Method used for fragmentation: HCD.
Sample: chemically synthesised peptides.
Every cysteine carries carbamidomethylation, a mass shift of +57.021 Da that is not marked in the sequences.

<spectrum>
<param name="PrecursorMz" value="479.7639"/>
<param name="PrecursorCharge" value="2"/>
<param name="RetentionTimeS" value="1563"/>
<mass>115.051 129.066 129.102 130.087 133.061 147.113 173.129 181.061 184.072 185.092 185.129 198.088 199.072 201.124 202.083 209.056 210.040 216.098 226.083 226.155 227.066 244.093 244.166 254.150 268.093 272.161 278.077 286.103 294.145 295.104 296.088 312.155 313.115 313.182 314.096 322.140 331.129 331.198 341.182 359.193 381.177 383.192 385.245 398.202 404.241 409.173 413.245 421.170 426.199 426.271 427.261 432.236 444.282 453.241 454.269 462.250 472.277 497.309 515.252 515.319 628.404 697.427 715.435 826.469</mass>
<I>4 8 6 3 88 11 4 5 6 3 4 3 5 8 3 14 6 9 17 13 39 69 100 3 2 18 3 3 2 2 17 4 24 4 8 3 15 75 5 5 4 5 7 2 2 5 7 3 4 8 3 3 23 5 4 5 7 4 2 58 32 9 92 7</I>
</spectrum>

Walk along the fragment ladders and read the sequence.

Precursor m/z 479.7639 at 2+ works out to 957.513 Da neutral mass.

Starting from water plus a proton (19.018), the y series reads from the C-terminus:
y1 147.113: +128.095 = K
y2 244.166: +97.053 = P
y3 331.198: +87.032 = S
y4 444.282: +113.084 = L/I
y5 515.319: +71.037 = A
y6 628.404: +113.085 = L/I
y7 715.435: +87.031 = S
Gap from the last y ion to MH+: 243.09 = a gap that may be D + Q, or E + N, or G + W (this step gives no order)

For the b series, read from the N-terminus and start from a proton (1.007):
b2 244.093: +243.086 = a gap that may be D + Q, or E + N, or G + W (this step gives no order)
b3 331.129: +87.036 = S
b5 515.252: +184.123 = a gap that may be A + L/I (this step gives no order)

These steps get as far as (243.086 Da)SLALSPK, leaving the gaps open. Read L as L or I.

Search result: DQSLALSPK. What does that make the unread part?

Gap 243.086 -> DQ (243.086)
The whole peptide comes to 957.513 Da, against 957.513 measured.

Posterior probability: 99%
Interpreted peaks:
  244.166 y2
  715.435 y7
  331.198 y3
  244.093 b2
  515.319 y5
  227.066 b2-17
  628.404 y6
  313.115 b3-18
  444.282 y4
  272.161 internal SLA
  226.083 b2-18
  331.129 b3
  226.155 y2-18
  147.113 y1
  697.427 y7-18
  216.098 a2
  314.096 b3-17
  426.271 y4-18
  201.124 internal SL
  413.245 y8-18^2+
  826.469 y8-17
  385.245 internal SLAL
  129.102 y1-18
  426.199 b4-18
  173.129 internal SL-28
  185.129 internal LA
  497.309 y5-18
  254.150 internal SLA-18
  130.087 y1-17
  185.092 internal SP
  515.252 b5